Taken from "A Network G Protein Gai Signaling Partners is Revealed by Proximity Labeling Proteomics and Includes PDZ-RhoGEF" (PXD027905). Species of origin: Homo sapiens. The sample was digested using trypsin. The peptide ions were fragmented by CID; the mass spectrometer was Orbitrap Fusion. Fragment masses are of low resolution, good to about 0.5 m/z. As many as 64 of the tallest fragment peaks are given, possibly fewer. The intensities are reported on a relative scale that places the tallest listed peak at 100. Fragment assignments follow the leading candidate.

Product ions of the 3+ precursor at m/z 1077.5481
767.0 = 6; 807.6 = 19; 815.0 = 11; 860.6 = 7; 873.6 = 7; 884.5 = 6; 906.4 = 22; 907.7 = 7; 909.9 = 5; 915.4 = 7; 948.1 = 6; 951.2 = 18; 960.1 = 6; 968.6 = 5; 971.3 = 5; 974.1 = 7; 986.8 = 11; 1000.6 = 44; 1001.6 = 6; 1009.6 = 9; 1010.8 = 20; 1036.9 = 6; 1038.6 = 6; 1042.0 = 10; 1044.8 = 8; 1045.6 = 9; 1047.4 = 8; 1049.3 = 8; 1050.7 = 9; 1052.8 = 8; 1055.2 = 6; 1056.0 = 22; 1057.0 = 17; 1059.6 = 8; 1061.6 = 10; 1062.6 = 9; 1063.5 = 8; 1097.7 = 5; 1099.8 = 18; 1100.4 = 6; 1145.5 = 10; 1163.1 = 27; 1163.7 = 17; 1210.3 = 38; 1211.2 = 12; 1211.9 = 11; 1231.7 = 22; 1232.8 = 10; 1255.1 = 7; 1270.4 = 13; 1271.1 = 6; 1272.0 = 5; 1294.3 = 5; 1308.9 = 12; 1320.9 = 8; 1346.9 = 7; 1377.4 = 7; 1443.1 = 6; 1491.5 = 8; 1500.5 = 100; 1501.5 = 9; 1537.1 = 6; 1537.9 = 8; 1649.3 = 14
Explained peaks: [(906.4, "y8"), (1231.7, "y11"), (815.0, "b12^2"), (951.2, "b15^2"), (1000.6, "b16^2"), (1049.3, "b17^2"), (1163.1, "b19^2"), (1320.9, "b22^2"), (1377.4, "b23^2"), (1500.5, "b25^2"), (1232.8, "y11+i")]
Hits:
- (+229.16)-IQC(+57.02)QSSEARPLESNAVPIDTTIIMN(+0.98)GR (confidence 0.85)
PTMs: a TMT 6/10/11-plex tag on the N-terminus, carbamidomethylation on C3 and deamidation on N25
Molecular formula: C132[13C]4H229N38[15N]O47S2
Calculated mass: 3229.6274 Da
Mass error: -1.5 ppm
Protein: Disintegrin and metalloproteinase domain-containing protein 19 (ADAM19, Q9H013)
Species: Homo sapiens
Precursor neutral mass: 3229.622 Da
Stretches of unproven order: I1-E12, S13-A15, I18-D19, T20-I22, M24-N25, G26-R27